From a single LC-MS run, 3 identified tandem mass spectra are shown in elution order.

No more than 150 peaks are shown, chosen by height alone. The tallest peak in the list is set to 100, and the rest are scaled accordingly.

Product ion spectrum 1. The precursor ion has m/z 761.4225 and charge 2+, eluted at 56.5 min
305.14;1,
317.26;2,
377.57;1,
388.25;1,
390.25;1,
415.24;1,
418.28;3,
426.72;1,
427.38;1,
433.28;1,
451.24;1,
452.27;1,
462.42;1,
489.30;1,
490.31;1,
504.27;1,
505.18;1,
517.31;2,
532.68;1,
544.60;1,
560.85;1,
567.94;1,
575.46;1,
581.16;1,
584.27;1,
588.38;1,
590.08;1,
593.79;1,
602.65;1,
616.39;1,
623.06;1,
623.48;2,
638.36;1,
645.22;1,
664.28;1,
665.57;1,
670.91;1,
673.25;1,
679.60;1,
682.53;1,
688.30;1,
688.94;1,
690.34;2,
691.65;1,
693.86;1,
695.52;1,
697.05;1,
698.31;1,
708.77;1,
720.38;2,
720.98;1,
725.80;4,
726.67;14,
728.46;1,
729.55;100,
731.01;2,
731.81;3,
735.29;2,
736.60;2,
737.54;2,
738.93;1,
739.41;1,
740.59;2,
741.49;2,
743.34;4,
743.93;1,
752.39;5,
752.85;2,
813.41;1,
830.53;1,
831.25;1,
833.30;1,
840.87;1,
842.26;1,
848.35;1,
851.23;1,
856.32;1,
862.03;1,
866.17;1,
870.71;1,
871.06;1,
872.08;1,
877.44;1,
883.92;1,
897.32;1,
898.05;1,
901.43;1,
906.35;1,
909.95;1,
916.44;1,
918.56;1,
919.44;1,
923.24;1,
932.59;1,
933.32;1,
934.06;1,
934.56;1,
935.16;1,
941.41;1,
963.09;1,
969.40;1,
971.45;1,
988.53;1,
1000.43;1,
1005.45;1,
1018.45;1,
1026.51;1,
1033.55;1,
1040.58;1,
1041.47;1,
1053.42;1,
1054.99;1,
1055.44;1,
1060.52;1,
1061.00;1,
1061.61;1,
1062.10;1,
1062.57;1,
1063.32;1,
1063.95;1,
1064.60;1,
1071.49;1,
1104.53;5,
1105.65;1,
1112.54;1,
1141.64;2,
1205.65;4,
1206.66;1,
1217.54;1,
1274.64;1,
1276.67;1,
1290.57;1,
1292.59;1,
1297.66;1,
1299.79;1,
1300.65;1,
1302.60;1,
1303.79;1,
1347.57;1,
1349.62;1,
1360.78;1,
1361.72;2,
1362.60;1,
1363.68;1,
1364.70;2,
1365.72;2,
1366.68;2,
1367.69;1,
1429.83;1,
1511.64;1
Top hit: [+304.2071]-IVVNM[+15.9949]GVGDAAR
Estimated probability: 0.90
Mods: a TMTpro tag on the N-terminus and oxidation on M5 | Molecular formula: C58[13C]7H113N17[15N]2O20S | Explained intensity: 7% | Cleavages seen: 2 of 11 | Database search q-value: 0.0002 | Precursor neutral mass: 1520.830 Da | Residues the ladder does not order: V2-D9, A10-R12
Peaks accounted for:
752.39	prec-H2O²⁺
1104.53	y11
1205.65	b9
418.28	b1
1105.65	y11 M+1
1206.66	b9 M+1

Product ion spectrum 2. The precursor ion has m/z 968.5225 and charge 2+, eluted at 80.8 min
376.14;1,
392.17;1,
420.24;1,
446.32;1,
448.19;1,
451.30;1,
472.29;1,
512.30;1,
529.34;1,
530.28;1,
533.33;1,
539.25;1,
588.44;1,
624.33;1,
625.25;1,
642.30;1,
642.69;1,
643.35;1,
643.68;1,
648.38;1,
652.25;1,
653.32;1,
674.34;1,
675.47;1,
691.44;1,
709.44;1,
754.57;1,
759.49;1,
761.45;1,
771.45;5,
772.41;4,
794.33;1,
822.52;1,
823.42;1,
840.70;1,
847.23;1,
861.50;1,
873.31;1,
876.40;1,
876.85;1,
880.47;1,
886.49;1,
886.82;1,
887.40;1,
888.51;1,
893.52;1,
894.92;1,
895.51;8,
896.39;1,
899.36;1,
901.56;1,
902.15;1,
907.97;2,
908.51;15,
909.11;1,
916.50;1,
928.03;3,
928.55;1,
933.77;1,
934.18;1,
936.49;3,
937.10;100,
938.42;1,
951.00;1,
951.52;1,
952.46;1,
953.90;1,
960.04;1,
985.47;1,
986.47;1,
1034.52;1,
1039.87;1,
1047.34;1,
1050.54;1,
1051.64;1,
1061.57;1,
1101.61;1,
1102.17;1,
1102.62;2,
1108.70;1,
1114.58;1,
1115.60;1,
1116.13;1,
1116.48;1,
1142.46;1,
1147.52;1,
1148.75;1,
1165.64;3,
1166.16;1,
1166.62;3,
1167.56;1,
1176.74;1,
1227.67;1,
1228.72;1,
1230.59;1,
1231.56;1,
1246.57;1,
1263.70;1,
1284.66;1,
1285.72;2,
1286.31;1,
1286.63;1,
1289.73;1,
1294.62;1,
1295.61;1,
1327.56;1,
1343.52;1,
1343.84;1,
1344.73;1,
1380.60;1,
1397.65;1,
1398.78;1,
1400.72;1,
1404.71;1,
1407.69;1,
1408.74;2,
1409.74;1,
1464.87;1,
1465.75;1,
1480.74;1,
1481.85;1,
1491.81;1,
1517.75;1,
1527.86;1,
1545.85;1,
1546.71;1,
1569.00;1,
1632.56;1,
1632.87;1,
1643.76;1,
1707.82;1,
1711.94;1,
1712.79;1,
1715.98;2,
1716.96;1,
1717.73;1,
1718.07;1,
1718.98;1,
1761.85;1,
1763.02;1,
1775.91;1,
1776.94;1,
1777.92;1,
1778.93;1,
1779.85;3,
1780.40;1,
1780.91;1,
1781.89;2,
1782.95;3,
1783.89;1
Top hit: [+304.2071]-SM[+15.9949]LGLEVDEIGPSLR
Estimated probability: 0.90
Mods: a TMTpro tag on the N-terminus and oxidation on M2 | Molecular formula: C77[13C]7H143N19[15N]2O28S | Explained intensity: 3% | Cleavages seen: 1 of 14 | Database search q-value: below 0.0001 | Precursor neutral mass: 1935.030 Da | Residues the ladder does not order: S1-D8, E9-R15
Peaks accounted for:
771.45	y7
1165.64	b8

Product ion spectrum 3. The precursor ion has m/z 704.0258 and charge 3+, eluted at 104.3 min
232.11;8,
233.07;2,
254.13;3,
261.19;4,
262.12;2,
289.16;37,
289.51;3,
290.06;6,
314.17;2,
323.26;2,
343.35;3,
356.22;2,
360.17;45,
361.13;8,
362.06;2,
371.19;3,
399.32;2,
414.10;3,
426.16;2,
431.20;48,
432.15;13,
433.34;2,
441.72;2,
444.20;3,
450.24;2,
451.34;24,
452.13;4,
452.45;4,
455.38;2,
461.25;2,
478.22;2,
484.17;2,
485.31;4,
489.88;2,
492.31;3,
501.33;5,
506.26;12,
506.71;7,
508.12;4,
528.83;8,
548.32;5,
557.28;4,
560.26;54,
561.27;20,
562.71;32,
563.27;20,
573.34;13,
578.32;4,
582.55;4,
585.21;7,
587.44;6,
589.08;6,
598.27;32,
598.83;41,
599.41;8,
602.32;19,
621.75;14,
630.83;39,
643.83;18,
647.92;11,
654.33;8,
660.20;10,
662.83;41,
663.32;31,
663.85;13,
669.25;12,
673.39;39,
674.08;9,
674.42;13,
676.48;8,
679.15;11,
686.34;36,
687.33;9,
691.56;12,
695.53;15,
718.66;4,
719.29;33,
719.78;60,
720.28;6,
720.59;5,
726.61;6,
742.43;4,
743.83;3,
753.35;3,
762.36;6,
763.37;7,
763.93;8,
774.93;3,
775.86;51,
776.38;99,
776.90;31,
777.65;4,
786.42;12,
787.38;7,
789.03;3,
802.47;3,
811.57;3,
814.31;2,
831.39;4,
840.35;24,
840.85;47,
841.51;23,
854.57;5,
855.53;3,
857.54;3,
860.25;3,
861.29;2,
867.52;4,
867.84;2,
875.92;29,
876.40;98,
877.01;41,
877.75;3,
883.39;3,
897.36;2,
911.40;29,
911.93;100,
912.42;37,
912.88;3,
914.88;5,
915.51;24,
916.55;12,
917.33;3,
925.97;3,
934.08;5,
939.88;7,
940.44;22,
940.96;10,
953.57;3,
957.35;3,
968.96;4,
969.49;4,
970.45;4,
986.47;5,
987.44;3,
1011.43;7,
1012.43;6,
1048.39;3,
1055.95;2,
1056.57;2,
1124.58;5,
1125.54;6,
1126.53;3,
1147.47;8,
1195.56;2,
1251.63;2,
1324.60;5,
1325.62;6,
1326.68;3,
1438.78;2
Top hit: [+304.2071]-SDM[+15.9949]LDELAELIEAAGGR
Estimated probability: 0.99
Mods: a TMTpro tag on the N-terminus and oxidation on M3 | Molecular formula: C82[13C]7H149N21[15N]2O33S | Explained intensity: 44% | Cleavages seen: 11 of 16 | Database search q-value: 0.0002 | Precursor neutral mass: 2109.056 Da | Residues the ladder does not order: S1-M3, L4-E6, G16-R17
Peaks accounted for:
911.93	b14²⁺
776.38	b11²⁺
876.40	b13²⁺
560.26	y6
431.20	y5
840.85	b12²⁺
360.17	y4
662.83	b9²⁺
673.39	y7
289.16	y3
719.29	b10²⁺
598.27	b8²⁺
915.51	y9
940.44	b15²⁺
561.27	y6 M+1
432.15	y5 M+1
506.26	b6²⁺
786.42	y8
916.55	y9 M+1
654.33	b3
361.13	y4 M+1
232.11	y2
787.38	y8 M+1
1011.43	b6
1124.58	b7
986.47	y10
1324.60	b9
987.44	y10 M+1
1195.56	b8

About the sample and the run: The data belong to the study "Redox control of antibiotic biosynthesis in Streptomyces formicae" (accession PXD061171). The sample under study is from Streptomyces formicae. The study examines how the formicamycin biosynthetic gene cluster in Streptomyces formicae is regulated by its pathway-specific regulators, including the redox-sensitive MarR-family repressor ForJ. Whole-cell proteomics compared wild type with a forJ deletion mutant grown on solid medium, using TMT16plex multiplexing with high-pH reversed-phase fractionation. Sample details: material: whole-cell biomass; medium: SFM agar; time: 5 days growth. Protease used: trypsin. Instrument: Orbitrap Eclipse, CID. Expect fragment mass errors of up to 0.5 m/z.